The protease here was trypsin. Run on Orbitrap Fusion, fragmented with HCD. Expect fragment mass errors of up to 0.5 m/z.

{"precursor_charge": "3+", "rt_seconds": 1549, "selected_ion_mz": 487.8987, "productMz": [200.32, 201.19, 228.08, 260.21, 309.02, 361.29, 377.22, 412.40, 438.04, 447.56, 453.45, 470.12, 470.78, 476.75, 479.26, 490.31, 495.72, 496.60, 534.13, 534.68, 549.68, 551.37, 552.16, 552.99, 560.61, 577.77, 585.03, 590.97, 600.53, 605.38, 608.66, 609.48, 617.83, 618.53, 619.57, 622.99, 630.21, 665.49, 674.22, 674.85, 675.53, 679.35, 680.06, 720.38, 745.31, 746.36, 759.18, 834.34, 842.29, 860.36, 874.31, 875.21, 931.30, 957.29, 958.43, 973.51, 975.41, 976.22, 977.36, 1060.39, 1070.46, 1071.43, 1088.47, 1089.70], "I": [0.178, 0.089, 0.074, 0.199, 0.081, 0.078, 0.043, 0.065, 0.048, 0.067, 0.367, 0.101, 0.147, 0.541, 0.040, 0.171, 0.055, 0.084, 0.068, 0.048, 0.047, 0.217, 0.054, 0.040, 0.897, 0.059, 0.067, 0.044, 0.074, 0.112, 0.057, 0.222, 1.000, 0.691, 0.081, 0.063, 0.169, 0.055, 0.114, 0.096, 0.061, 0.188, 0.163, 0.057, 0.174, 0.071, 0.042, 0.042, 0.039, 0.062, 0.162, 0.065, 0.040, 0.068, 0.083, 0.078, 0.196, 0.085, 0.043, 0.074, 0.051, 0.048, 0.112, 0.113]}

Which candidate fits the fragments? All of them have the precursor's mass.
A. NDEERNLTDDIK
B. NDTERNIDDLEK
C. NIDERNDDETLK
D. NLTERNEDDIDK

It's C: NIDERNDDETLK. b and y ions that find a matching peak: 5 for A, 5 for B, 12 for C and 6 for D.

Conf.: very high, 99%
Marked peaks: y2 = 260.21; y3 = 361.29; y4 = 490.31; y5 = 605.38; y6 = 720.38; y7 = 834.34; y8 2+ = 495.72; y9 2+ = 560.61; y10 2+ = 617.83; y11 2+ = 674.22; b2 = 228.08; b9 2+ or y9-H2O 2+ = 551.37